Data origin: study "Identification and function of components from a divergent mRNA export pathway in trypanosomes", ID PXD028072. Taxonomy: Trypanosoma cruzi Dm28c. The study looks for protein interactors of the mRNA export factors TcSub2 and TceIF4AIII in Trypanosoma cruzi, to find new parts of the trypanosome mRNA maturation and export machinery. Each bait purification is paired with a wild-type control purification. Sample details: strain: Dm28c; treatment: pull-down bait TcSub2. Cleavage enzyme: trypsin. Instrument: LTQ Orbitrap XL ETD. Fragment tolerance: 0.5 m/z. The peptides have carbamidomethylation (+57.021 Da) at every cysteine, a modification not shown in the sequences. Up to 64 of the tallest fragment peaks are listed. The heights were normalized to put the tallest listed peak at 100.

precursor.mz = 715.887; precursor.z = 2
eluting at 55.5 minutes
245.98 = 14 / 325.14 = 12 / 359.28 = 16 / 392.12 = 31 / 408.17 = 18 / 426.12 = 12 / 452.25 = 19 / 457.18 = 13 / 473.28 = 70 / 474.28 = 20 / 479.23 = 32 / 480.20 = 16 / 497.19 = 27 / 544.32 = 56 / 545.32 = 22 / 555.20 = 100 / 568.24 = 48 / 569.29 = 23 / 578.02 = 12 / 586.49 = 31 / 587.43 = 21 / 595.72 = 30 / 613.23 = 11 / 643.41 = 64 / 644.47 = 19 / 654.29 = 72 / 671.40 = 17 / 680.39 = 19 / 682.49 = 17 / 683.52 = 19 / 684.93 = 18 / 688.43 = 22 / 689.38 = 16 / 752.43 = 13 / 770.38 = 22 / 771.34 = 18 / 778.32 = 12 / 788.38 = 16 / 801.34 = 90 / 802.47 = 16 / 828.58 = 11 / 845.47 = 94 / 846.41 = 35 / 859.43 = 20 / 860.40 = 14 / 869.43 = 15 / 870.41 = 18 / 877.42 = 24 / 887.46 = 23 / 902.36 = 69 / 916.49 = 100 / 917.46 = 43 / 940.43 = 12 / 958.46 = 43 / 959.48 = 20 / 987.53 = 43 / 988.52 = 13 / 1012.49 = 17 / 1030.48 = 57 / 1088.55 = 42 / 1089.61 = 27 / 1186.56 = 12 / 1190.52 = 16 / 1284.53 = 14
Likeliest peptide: ENVTAAMAVANIVK, 0.99
Modifications: none; Elemental formula: C61H107N17O20S; Calculated mass: 1429.7599 Da; Explained intensity: 51%; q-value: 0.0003; From protein: T-complex protein 1 subunit alpha (TCDM_02683, V5B5Q0); Organism: Trypanosoma cruzi; Precursor neutral mass: 1429.759 Da
Peak annotations:
245.98 = 14 [unknown] / 325.14 = 12 [b3-H2O+] / 359.28 = 16 [y3+] / 392.12 = 31 [unknown] / 408.17 = 18 [unknown] / 426.12 = 12 [b4-H2O+] / 452.25 = 19 [unknown] / 457.18 = 13 [unknown] / 473.28 = 70 [y4+] / 474.28 = 20 [y4+ M+1] / 479.23 = 32 [unknown] / 480.20 = 16 [unknown] / 497.19 = 27 [b5-H2O+] / 544.32 = 56 [y5+] / 545.32 = 22 [y5+ M+1] / 555.20 = 100 [unknown] / 568.24 = 48 [b6-H2O+] / 569.29 = 23 [unknown] / 578.02 = 12 [unknown] / 586.49 = 31 [unknown] / 587.43 = 21 [unknown] / 595.72 = 30 [unknown] / 613.23 = 11 [unknown] / 643.41 = 64 [y6+] / 644.47 = 19 [y6+ M+1] / 654.29 = 72 [unknown] / 671.40 = 17 [unknown] / 680.39 = 19 [unknown] / 682.49 = 17 [unknown] / 683.52 = 19 [unknown] / 684.93 = 18 [unknown] / 688.43 = 22 [unknown] / 689.38 = 16 [unknown] / 752.43 = 13 [unknown] / 770.38 = 22 [b8-H2O+] / 771.34 = 18 [unknown] / 778.32 = 12 [unknown] / 788.38 = 16 [b8+] / 801.34 = 90 [unknown] / 802.47 = 16 [unknown] / 828.58 = 11 [unknown] / 845.47 = 94 [y8+] / 846.41 = 35 [y8+ M+1] / 859.43 = 20 [a9+] / 860.40 = 14 [unknown] / 869.43 = 15 [b9-H2O+] / 870.41 = 18 [b9-NH3+] / 877.42 = 24 [unknown] / 887.46 = 23 [b9+] / 902.36 = 69 [unknown] / 916.49 = 100 [y9+] / 917.46 = 43 [y9+ M+1] / 940.43 = 12 [b10-H2O+] / 958.46 = 43 [b10+] / 959.48 = 20 [b10+ M+1] / 987.53 = 43 [y10+] / 988.52 = 13 [y10+ M+1] / 1012.49 = 17 [unknown] / 1030.48 = 57 [unknown] / 1088.55 = 42 [y11+] / 1089.61 = 27 [y11+ M+1] / 1186.56 = 12 [unknown] / 1190.52 = 16 [unknown] / 1284.53 = 14 [b13+]